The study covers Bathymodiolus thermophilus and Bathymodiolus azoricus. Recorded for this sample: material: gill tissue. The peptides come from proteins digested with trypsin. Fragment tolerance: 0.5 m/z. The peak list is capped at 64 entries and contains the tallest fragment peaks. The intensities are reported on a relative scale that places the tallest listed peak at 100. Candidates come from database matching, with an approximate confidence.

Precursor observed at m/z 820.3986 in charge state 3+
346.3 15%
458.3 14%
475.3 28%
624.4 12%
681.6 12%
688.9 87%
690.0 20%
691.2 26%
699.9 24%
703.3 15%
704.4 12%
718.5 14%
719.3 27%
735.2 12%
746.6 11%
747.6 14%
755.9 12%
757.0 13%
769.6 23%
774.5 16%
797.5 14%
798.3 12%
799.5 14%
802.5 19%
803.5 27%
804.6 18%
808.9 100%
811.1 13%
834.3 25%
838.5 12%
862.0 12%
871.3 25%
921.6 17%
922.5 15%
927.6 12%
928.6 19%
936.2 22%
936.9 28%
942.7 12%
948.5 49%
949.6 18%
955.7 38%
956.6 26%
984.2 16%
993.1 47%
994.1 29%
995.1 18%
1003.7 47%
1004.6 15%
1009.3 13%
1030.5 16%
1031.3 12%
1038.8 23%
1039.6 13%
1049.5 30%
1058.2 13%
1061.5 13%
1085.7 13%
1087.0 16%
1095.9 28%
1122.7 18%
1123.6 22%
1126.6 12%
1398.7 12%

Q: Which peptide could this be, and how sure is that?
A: GVIIANTQQEASDAINDMLEGNR, 0.99

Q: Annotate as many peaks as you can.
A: y3 346.3, y4 475.3, y11^2 624.4, b14^2 699.9, y13^2 703.3, y6 719.3, b15-18^2 747.6, b8 797.5, y7 834.3, b17^2 871.3, b18-18^2 927.6, y8 948.5, y8 13C 949.6, b19-18^2 984.2, b19^2 993.1, y18^2 1003.7, y9 1061.5, y20^2 1095.9, b14 1398.7

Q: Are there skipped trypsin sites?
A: Count: 0.

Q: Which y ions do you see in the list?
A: y3, y4, y6, y7, y8, y9, y11, y13, y18 and y20.